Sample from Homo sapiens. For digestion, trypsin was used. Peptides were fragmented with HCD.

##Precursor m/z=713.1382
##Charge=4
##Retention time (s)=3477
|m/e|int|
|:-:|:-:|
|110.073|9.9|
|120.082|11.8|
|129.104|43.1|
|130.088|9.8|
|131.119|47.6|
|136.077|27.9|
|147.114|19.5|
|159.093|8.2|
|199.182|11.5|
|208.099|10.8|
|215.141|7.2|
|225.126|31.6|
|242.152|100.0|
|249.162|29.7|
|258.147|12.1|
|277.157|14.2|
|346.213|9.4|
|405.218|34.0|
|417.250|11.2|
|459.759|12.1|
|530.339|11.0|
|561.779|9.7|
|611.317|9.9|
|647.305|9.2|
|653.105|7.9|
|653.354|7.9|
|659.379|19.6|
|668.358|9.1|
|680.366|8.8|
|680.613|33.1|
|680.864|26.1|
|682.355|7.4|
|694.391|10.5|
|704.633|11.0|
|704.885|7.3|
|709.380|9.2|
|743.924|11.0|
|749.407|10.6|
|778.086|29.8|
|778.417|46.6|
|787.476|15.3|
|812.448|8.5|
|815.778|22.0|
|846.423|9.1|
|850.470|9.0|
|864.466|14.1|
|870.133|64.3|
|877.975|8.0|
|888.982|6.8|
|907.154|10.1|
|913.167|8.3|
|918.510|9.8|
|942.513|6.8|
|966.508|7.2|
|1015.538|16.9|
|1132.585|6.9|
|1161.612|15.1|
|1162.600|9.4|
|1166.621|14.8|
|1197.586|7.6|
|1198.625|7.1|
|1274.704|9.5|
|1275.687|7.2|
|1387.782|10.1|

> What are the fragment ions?
147.11 -> y1, 346.21 -> y3, 417.25 -> y4, 530.34 -> y5, 659.38 -> y6, 787.48 -> y7, 918.51 -> y8, 459.76 -> y8^2, 1161.61 -> y10, 1274.70 -> y11, 1387.78 -> y12, 694.39 -> y12^2, 743.92 -> y13^2, 812.45 -> y14^2, 877.98 -> y15^2, 1015.54 -> y17^2, 1166.62 -> y20^2, 778.09 -> y20^3, 815.78 -> y21^3, 870.13 -> y22^3, 242.15 -> b2, 405.22 -> b3, 682.36 -> b11^2, 966.51 -> b16^2, 129.10 -> y1-18, 130.09 -> y1-17, 258.15 -> y2-17, 225.13 -> b2-17, 249.16 -> int YL-28, 277.16 -> int YL, 110.07 -> imm. H, 120.08 -> imm. F, 136.08 -> imm. Y, 778.42 -> y20^3 13C

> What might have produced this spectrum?
LQYLSSKFQMHVLLNEMKELAAQK, probability 0.99